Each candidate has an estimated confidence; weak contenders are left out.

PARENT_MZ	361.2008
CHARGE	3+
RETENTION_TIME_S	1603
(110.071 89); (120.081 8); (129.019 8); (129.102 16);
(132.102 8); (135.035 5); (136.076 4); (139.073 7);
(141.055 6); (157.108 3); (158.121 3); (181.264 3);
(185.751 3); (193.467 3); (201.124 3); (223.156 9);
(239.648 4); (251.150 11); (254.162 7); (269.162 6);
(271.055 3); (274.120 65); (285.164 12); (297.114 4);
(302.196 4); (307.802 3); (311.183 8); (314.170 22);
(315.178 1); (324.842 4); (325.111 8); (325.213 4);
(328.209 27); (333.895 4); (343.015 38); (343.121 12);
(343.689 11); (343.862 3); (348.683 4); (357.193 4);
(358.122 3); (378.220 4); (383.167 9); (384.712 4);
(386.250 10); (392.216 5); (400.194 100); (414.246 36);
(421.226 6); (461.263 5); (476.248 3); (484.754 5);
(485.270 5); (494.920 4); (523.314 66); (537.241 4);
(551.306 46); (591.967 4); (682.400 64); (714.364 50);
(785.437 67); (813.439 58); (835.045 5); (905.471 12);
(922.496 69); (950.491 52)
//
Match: RQDARSVHL
Assignment confidence: 0.99
Alternatives: nothing close
Protein match: Arf-GAP with Rho-GAP domain, ANK repeat and PH domain-containing protein 1 (ARAP1, Q96P48)
Species: Homo sapiens
Neutral mass: 1080.581 Da
Order not fixed by the main ion series: R1-Q2, A4-R5
Assignments: 400.194 = b3; 110.071 = imm H; 922.496 = a8; 785.437 = a7; 682.400 = y6; 813.439 = b7; 950.491 = b8; 714.364 = b6; 414.246 = internal ARSV; 314.170 = b5++; 285.164 = b2; 251.150 = y2-H2O; 383.167 = b3-NH3; 132.102 = y1; 269.162 = y2; 348.683 = b6-H2O++; 315.178 = internal ARS

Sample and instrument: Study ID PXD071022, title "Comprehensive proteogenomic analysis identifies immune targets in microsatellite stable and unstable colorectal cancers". Derived from Homo sapiens. Sample conditions: material: primary tumor tissue (colon); clinical group: mucinous adenocarcinoma; extract: HLA class I peptides (W6/32 immunoprecipitation). Proteolytic digestion was not part of the sample preparation. Data acquired on Orbitrap Ascend.